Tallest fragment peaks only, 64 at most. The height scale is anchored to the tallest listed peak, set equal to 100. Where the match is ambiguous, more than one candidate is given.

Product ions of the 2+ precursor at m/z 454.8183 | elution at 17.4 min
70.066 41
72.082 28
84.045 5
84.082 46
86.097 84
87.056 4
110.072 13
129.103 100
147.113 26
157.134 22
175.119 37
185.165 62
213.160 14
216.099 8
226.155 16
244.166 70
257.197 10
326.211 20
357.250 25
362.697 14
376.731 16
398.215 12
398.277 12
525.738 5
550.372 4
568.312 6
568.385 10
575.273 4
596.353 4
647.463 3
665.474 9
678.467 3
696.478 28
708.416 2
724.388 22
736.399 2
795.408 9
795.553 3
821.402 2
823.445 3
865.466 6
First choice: LVKKPVPK
Probability correct: 99%
Close rivals: nothing close
Modifications: none
Calculated monoisotopic mass: 907.6219 Da
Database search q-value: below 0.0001
Precursor neutral mass: 907.622 Da
Peaks accounted for:
mz,ion
129.103,y1-18
86.097,immonium L/I
244.166,y2
185.165,a2
84.082,immonium K-17
70.066,immonium P
696.478,y6
72.082,immonium V
147.113,y1
326.211,y3-17
226.155,y2-18
213.160,b2
398.277,y7^2
568.385,y5
257.197,int(KK)
665.474,b6
795.553,y7
647.463,b6-18

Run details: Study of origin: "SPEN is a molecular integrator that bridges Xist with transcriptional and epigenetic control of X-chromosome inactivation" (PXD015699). The sample under study is from Mus musculus. Experimental condition: material: nuclear extract; extract: GFP-trap immunoprecipitate. Enzyme used for proteolysis: trypsin. Instrument: Q Exactive HF-X, HCD.